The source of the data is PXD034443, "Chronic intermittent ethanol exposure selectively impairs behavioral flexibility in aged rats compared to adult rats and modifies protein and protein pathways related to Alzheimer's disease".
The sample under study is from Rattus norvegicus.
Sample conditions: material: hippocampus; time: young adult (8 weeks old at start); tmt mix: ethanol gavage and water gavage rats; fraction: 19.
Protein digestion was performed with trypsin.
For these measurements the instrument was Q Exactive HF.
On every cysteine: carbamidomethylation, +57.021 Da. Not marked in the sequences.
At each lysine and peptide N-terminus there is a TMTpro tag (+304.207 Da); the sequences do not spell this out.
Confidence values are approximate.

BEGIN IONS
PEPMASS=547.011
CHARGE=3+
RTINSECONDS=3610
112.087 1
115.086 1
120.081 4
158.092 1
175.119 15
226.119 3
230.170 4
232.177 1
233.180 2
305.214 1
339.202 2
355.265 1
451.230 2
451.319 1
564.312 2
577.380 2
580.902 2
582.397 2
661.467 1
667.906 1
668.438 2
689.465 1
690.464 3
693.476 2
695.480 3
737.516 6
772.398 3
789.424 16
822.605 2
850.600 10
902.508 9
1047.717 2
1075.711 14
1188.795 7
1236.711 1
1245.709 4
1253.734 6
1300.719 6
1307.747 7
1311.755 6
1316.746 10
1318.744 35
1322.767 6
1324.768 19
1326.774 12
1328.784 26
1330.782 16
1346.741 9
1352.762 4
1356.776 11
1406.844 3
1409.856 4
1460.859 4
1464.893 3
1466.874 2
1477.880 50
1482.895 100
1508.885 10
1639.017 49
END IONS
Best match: KLPQLFER, probability 99%
Theoretical neutral mass: 1638.0114 Da
Explained intensity: 29%
Bonds covered: 6 of 7
Order not fixed by the main ion series: P3-Q4
Matched peaks: R-NH3 immonium = 112.087, F immonium = 120.081, y1-NH3 = 158.092, y1 = 175.119, y3++ = 226.119, tag ion = 305.214, y3 = 451.230, y4 = 564.312, b6++ = 668.438, b1 = 737.516, y6-NH3 = 772.398, y6 = 789.424, a2 = 822.605, b2 = 850.600, y7 = 902.508, a4 = 1047.717, b4 = 1075.711, b5 = 1188.795, b7 = 1464.893, parent = 1639.017